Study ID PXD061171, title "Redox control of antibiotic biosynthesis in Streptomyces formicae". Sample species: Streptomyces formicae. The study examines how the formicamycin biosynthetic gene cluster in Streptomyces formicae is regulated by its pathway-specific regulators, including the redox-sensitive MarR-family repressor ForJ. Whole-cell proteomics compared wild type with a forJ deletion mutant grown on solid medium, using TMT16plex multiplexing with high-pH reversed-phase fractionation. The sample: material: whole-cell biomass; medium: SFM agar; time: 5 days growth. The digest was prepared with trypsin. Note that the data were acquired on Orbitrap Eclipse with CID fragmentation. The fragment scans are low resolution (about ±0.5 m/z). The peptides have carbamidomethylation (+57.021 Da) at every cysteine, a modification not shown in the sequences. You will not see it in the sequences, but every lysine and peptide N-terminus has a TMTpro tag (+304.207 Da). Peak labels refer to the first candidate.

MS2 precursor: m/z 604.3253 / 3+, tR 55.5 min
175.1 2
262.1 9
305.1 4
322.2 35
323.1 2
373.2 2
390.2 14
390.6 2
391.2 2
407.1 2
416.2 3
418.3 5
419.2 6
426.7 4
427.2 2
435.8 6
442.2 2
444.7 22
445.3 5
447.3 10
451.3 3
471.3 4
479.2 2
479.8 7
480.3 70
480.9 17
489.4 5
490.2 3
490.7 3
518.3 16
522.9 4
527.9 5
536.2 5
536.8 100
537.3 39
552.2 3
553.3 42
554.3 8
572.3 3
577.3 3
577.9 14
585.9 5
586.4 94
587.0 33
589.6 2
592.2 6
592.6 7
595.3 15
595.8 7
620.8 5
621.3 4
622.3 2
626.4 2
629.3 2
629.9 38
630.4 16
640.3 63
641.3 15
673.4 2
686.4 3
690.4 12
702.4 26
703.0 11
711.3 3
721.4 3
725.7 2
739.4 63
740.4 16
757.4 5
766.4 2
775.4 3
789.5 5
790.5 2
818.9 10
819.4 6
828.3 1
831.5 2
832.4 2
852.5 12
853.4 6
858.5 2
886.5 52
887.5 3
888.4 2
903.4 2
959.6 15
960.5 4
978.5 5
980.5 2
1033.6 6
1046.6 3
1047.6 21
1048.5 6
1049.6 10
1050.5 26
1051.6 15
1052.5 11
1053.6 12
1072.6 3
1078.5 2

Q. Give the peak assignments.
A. {"y1+": 175.1, "y2+": 262.1, "y3+": 390.2, "y4+": 553.3, "y5+": 640.3, "y6+": 739.4, "y7+": 852.5, "y9+": 980.5, "y9++": 490.7, "b2+": 447.3, "b6+": 831.5, "b7++": 444.7, "b8+": 959.6, "b8++": 480.3, "b9+": 1072.6, "b9++": 536.8, "b10++": 586.4, "b11++": 629.9, "b13++": 775.4, "b14++": 818.9, "y4-NH3+": 536.2, "y6-H2O+": 721.4, "b5+ or b12-H2O++": 702.4, "y4+ isotope": 554.3, "y5+ isotope": 641.3, "y6+ isotope": 740.4, "b6+ isotope": 832.4, "y7+ isotope": 853.4, "b8+ isotope": 960.5}

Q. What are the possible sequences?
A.
1. AAPGTEGAIVSYQSR (almost certain, 99%)

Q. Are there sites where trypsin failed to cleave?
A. No site was missed.

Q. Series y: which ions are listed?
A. y1, y2, y3, y4, y5, y6, y7 and y9.